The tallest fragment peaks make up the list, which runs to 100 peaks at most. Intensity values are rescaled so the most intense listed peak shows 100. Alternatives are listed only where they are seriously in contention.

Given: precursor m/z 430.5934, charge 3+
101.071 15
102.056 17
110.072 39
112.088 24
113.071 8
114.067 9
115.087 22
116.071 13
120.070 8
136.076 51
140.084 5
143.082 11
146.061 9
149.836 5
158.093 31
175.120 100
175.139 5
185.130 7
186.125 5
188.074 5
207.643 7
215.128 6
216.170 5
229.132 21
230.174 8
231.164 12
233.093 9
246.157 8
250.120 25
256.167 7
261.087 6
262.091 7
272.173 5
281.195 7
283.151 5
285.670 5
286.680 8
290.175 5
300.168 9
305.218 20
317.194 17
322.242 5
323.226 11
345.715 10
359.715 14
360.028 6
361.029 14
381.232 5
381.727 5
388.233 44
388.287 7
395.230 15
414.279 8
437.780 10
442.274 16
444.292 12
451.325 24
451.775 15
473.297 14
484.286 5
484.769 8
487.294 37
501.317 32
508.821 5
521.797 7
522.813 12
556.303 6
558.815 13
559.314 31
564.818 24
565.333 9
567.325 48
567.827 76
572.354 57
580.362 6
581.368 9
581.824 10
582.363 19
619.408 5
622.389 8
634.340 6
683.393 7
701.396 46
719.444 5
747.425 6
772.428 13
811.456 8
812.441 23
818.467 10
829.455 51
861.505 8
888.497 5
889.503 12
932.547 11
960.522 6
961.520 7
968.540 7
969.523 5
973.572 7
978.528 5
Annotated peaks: 175.120 y1 +R | 246.157 y2 +A | 317.194 y3 +A | 388.233 y4 +A | 501.317 y5 +I | 572.354 y6 +A | 286.680 y6++ | 701.396 y7 +E | 829.455 y8 +Q | 231.164 b1++ +[TMTpro]-R | 359.715 b3++ +QE | 395.230 b4++ +A | 451.775 b5++ +I | 973.572 b6 +A | 487.294 b6++ | 522.813 b7++ +A | 158.093 y1-NH3 | 229.132 y2-NH3 | 300.168 y3-NH3 | 484.286 y5-NH3 | 683.393 y7-H2O | 811.456 y8-H2O | 772.428 b4-NH3 | 256.167 int AIA | 101.071 Q immonium | 102.056 E immonium | 112.088 R-NH3 immonium | 305.218 whole tag
Peptide matches:
1. [TMTpro]-RQEAIAAAR: 70%
2. [TMTpro]-RQEALAAAR: 25%
The sequence fits with Ile and with Leu.

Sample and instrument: Sample species: Mus musculus. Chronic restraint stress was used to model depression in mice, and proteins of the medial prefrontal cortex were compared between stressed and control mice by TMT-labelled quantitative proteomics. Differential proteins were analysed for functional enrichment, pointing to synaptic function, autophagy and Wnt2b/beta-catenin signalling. Experimental condition: material: medial prefrontal cortex. Digestion of the proteins employed trypsin. MS instrument: Orbitrap Fusion Lumos.